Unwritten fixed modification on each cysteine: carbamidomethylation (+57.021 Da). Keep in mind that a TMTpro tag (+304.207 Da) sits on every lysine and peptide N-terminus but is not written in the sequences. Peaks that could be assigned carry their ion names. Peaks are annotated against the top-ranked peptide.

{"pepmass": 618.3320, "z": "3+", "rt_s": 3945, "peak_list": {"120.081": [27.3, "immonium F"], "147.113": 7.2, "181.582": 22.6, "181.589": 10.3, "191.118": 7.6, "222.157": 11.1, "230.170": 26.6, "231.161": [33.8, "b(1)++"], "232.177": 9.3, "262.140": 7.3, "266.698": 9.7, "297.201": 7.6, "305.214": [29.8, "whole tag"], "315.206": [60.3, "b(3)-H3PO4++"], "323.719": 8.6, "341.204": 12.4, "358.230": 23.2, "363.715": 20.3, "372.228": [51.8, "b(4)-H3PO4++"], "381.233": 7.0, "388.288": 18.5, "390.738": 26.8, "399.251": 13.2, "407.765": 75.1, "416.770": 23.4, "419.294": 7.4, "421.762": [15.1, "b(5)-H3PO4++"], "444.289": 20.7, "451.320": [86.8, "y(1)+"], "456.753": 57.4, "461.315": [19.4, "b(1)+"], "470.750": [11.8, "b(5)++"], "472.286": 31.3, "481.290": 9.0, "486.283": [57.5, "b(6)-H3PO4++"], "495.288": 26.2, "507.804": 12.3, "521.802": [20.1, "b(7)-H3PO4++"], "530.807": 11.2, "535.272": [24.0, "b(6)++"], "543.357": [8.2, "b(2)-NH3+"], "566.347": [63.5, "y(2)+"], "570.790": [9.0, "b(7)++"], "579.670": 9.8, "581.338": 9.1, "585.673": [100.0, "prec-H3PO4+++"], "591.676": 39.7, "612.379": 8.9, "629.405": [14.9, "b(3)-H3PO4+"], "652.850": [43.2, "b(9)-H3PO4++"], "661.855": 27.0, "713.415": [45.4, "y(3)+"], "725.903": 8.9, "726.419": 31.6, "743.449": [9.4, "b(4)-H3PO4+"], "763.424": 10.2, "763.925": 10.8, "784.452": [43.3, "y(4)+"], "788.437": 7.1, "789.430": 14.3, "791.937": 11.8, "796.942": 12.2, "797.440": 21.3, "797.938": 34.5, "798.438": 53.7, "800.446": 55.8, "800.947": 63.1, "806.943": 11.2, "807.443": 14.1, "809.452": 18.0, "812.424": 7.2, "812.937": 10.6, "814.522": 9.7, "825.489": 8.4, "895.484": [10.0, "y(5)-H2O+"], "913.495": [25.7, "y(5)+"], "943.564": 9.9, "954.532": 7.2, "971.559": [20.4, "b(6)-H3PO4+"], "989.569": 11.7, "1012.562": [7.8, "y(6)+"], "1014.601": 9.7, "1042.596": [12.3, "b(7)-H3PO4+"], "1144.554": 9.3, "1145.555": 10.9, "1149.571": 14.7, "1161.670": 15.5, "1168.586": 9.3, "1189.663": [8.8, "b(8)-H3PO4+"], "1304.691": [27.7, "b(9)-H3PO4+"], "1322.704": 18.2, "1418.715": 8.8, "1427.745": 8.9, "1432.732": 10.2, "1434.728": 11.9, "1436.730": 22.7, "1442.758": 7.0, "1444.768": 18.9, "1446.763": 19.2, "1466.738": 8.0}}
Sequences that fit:
  RVS[Phospho]NVEAFDK [0.99]
Modified residues: phosphorylation on S3
Theoretical neutral mass: 1851.9741 Da
Mass error: +0.0 ppm
Bonds covered: 7 of 9
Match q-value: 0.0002
Observed mass: 1851.974 Da
Residues the ladder does not order: V2-N4

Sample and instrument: The sample was taken from Plasmodium falciparum 3D7. Experimental condition: strain: 3D7; material: schizonts; treatment: compound 2 for 2 h then washout for 15 min; extract: phosphopeptides (SMOAC TiO2 and Fe-NTA), high pH reversed-phase fraction; tmt mix: PKG-GFP control, pkg T695A and pkg T695E lines (rapamycin treated), 3 biological x 2 technical replicates; fraction: 4. Enzyme: trypsin. Fragmentation by HCD; spectra measured on Orbitrap Eclipse.